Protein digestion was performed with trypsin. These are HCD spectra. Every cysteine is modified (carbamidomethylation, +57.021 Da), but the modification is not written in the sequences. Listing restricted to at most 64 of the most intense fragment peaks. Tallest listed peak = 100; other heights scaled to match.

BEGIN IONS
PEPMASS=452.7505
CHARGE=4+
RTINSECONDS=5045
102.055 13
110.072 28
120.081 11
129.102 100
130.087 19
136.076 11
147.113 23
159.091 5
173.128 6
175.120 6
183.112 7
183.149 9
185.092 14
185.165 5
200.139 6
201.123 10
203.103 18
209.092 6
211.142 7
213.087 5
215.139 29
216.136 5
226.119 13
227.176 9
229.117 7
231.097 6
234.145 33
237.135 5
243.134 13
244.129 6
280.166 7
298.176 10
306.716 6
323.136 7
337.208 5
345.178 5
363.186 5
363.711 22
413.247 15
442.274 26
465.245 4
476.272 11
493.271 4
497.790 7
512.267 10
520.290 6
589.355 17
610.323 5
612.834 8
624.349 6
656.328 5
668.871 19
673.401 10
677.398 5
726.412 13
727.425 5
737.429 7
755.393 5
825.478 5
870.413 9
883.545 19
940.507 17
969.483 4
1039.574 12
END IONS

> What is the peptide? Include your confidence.
LDDKPSLVDVHLLESK (prob. 99%)

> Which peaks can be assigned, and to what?
y1 +K	147.113
y2 +S	234.145
y3 +E	363.186
y4 +L	476.272
y5 +L	589.355
y6 +H	726.412
y6(2+)	363.711
y7 +V	825.478
y7(2+)	413.247
y8 +D	940.507
y9 +V	1039.574
y9(2+)	520.290
y12(2+) +PSL	668.871
b2 +LD	229.117
b6	656.328
b11(2+)	610.323
y1-H2O	129.102
y1-NH3	130.087
y2-H2O	216.136
y3-H2O	345.178
a2	201.123
int PSL-H2O	280.166
int PSL	298.176
int DVHL	465.245
int PSLVD	512.267
immonium E	102.055
immonium H	110.072

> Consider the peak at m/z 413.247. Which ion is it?
Ion: y7(2+). m/z: 413.247. Corresponds to the last 7 residues (VHLLESK), charge 2+.

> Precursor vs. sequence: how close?
Theoretical m/z 452.7505; mass error +0.1 ppm.

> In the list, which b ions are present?
b2, b6 and b11.

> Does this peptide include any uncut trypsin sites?
The peptide contains none.